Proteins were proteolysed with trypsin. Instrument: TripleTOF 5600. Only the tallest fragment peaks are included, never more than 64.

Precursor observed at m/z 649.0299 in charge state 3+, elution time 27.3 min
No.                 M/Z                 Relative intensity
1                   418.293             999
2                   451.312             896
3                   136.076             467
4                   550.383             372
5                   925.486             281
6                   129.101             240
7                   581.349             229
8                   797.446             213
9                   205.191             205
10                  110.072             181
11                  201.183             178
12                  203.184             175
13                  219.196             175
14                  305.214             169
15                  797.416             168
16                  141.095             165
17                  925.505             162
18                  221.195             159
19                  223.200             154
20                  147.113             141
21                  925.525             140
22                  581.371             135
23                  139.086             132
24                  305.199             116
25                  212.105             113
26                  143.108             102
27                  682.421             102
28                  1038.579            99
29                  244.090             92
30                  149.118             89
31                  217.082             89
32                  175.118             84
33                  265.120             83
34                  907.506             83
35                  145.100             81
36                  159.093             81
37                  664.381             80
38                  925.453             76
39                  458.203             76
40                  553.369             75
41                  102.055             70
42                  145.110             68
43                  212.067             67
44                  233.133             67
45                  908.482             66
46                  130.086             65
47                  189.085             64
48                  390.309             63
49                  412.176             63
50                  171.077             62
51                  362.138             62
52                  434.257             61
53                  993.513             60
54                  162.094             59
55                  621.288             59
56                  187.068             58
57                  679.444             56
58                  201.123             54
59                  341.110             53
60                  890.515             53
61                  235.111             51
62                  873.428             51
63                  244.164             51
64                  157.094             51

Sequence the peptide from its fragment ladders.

The precursor ion at m/z 649.0299 carries charge 3+, so its neutral mass is 1944.068 Da.

From the C-terminus, the y series, with water plus one proton (19.018) as its origin:
y1 451.312: +432.294 = K(+304.21)
y2 550.383: +99.071 = V
y 907.506: +357.123 = an open gap
Delta mass, final y ion to intact peptide (MH+): 1037.57 = an open gap

Stepping through the b ions from the N-terminus, beginning from a proton (1.007):
b1 418.293: +417.286 = L/I with the terminal +304.21
b2 581.371: +163.078 = Y
b3 682.421: +101.050 = T
b4 797.446: +115.025 = D
b5 925.486: +128.040 = Q
b6 1038.579: +113.093 = L/I

Combined: [+304.2054]-LYTDQL{357.123}VK[+304.2054]. These steps give only the mass of each gap. Leu and Ile weigh the same, so both are written L.

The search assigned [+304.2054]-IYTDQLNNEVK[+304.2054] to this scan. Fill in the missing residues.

NNE weighs 357.128, for the gap of 357.123.
Total: 1944.078 Da calculated, 1944.068 Da from the precursor.

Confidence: very high
Explained peaks: E immonium 102.06 | Y immonium 136.08 | TD-CO internal 189.09 | TD internal 217.08 | DQ internal 244.09 | a_1 390.31 | b_1 418.29 | y_1 451.31 | y_2 550.38 | a_2 553.37 | b_2 581.37 | b_3-H2O 664.38 | b_3 682.42 | b_4 797.45 | y_5 907.51 | b_5-NH3 908.48 | b_5 925.49 | b_6 1038.58